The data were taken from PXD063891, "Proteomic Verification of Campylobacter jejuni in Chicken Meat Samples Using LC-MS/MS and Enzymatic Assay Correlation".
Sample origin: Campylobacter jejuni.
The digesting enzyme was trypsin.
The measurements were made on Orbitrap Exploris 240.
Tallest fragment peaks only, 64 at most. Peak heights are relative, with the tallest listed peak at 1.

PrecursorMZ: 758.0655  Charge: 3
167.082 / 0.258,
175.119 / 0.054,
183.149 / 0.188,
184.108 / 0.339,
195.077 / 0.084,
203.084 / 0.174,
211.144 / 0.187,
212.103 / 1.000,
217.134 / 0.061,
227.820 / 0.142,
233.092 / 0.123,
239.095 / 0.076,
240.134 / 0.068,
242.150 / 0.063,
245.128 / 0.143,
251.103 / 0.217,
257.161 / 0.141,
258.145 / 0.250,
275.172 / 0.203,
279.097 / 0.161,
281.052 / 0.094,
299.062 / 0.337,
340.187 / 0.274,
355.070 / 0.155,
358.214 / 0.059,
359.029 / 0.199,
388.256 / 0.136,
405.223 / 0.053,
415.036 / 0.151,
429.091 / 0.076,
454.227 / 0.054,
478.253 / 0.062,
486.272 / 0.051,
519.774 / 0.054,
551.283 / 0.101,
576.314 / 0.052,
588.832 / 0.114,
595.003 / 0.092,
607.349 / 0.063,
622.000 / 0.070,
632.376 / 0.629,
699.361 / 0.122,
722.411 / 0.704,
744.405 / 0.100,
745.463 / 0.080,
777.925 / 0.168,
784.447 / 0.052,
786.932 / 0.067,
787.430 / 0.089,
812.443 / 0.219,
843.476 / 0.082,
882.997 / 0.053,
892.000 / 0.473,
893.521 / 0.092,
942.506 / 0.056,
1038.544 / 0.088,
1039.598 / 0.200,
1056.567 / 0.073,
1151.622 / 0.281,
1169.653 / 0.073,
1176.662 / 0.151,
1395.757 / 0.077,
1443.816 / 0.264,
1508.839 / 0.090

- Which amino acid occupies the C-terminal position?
  K, that is, lysine.

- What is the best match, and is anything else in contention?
  YDPNPLEPGLHFFLPFIQK (confidence 99%)

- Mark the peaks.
  275.172 y2; 388.256 y3; 632.376 y5; 745.463 y6; 1039.598 y8; 1176.662 y9; 588.832 y9++; 1443.816 y12; 722.411 y12++; 786.932 y13++; 843.476 y14++; 892.000 y15++; 279.097 b2; 257.161 y2-H2O; 258.145 y2-NH3; 777.925 y13-H2O++; 882.997 y15-H2O++; 251.103 a2; 340.187 internal-PLE; 358.214 internal-FLP; 405.223 internal-PGLH; 454.227 internal-NPLE; 486.272 internal-PFIQ; 551.283 internal-PNPLE; 607.349 internal-PLEPGL; 699.361 internal-PGLHFF; 787.430 y13++ isotope

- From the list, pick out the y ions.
  y2, y3, y5, y6, y8, y9, y12, y13, y14 and y15.

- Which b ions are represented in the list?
  b2.

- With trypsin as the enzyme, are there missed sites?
  None.